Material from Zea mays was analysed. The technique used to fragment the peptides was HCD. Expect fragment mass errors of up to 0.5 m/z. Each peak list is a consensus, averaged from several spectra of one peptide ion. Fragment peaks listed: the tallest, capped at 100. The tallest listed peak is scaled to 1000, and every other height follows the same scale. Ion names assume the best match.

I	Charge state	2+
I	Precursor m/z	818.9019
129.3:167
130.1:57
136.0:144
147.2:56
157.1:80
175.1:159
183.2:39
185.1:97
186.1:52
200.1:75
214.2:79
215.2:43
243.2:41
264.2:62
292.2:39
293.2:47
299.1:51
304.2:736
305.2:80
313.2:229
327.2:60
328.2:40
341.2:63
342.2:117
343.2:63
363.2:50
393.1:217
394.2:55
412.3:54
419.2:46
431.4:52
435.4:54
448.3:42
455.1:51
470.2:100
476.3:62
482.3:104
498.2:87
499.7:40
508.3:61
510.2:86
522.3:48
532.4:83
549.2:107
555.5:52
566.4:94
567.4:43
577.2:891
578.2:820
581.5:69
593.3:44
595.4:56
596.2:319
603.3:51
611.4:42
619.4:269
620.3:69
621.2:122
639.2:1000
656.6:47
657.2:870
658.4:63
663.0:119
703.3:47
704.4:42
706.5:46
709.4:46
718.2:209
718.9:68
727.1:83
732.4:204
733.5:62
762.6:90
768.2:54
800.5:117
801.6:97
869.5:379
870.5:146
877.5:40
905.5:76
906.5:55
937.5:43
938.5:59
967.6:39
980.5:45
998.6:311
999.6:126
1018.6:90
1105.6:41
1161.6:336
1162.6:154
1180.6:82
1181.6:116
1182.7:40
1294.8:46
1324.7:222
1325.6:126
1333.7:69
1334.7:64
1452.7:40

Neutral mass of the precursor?
1635.789 Da [(m/z − 1.00728) × 2].

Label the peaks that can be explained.
136.0 imm. Y
175.1 y1
185.1 b2
304.2 y2
313.2 b3
419.2 y3
435.4 y7++
448.3 a4
476.3 b4
532.4 y4
581.5 y9++
611.4 a5
619.4 y5
620.3 y5 13C
621.2 b5-H2O
639.2 b5
663.0 y10++
727.1 y11++
732.4 y6
733.5 y6 13C
762.6 y12++
869.5 y7
870.5 y7 13C
877.5 a7
905.5 b7
906.5 b7 13C
980.5 y8-H2O
998.6 y8
999.6 y8 13C
1018.6 b8
1105.6 b9
1161.6 y9
1162.6 y9 13C
1324.7 y10
1325.6 y10 13C
1333.7 b11
1334.7 b11 13C
1452.7 y11

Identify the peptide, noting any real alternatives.
LAQYYEHLSLDER, probability 0.99

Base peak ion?
The peak at m/z 639.2 is the ion b5, which here means the first 5 residues (LAQYY), charge 1+.

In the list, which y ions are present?
y1, y2, y3, y4, y5, y6, y7, y8, y9, y10, y11 and y12.

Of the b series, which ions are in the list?
b2, b3, b4, b5, b7, b8, b9 and b11.

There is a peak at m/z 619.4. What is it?
At m/z 619.4 the ion is y5, which denotes the last 5 residues (SLDER), charge 1+.